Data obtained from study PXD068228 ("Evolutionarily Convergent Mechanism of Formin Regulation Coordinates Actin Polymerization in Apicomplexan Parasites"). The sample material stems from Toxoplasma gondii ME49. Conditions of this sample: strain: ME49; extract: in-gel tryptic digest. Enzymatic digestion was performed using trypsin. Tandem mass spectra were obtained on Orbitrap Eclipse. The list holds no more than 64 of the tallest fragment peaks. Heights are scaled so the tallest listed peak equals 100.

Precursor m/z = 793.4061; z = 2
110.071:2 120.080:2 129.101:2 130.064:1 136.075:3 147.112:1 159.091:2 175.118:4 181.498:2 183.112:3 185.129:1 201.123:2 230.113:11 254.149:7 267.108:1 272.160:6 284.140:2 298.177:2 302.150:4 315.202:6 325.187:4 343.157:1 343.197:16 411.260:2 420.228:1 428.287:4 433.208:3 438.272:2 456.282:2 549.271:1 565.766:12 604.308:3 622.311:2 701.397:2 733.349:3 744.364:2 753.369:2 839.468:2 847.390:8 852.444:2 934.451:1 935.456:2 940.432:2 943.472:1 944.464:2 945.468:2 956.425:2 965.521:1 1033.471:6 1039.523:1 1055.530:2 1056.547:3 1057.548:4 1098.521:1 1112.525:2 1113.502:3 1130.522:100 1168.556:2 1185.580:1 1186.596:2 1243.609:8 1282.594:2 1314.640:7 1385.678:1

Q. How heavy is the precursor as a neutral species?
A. 1584.798 Da, which is the difference m/z − 1.00728 multiplied by 2.

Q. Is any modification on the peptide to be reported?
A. No reportable modification.

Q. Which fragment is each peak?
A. 175.12: y1 +R, 604.31: y5, 733.35: y6 +E, 847.39: y7 +N, 1033.47: y8 +W, 1130.52: y9 +P, 565.77: y9²⁺, 1243.61: y10 +L, 622.31: y10²⁺, 1314.64: y11 +A, 1385.68: y12 +A, 201.12: b2 +LS, 272.16: b3 +A, 343.20: b4 +A, 456.28: b5 +L, 1112.53: y9-H2O, 1113.50: y9-NH3, 183.11: b2-H2O, 254.15: b3-H2O, 325.19: b4-H2O, 438.27: b5-H2O, 315.20: a4, 428.29: a5, 185.13: internal AL, 230.11: internal TQ, 284.14: internal PW, 159.09: imm(W)

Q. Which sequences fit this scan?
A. LSAALPWNETQAER
Est. probability: 99%

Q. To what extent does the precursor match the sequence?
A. The calculated m/z is 793.4021, so the error is +5.1 ppm.

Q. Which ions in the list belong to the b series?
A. b2, b3, b4 and b5.

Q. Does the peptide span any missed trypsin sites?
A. It has none.

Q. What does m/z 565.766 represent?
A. The ion at m/z 565.766 is y9²⁺, corresponding to the last 9 residues (PWNETQAER), charge 2+.